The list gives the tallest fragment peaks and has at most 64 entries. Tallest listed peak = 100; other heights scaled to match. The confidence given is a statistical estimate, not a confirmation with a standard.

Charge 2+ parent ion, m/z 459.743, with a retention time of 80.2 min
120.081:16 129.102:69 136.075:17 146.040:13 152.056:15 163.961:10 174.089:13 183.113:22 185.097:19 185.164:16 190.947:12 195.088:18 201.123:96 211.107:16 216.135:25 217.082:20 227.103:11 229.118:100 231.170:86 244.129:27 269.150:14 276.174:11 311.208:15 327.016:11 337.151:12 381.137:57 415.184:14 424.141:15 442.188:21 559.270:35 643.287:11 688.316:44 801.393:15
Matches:
* KDSEVEIV - 0.50
* KDSEVELV - 0.50
Measured neutral mass: 917.471 Da
Marked peaks, assuming the first:
120.081 16 unknown
129.102 69 unknown
136.075 17 unknown
146.040 13 unknown
152.056 15 unknown
163.961 10 unknown
174.089 13 unknown
183.113 22 unknown
185.097 19 unknown
185.164 16 unknown
190.947 12 unknown
195.088 18 unknown
201.123 96 unknown
211.107 16 unknown
216.135 25 a2
217.082 20 unknown
227.103 11 b2-NH3
229.118 100 unknown
231.170 86 y2
244.129 27 b2
269.150 14 unknown
276.174 11 unknown
311.208 15 unknown
327.016 11 unknown
337.151 12 unknown
381.137 57 unknown
415.184 14 unknown
424.141 15 unknown
442.188 21 b4-H2O
559.270 35 b5
643.287 11 unknown
688.316 44 b6
801.393 15 b7

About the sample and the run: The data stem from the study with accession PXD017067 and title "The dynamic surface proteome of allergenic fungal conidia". Sample details: strain: CEA10; material: resting conidia. Proteolysis: trypsin. Acquisition was done on Q Exactive.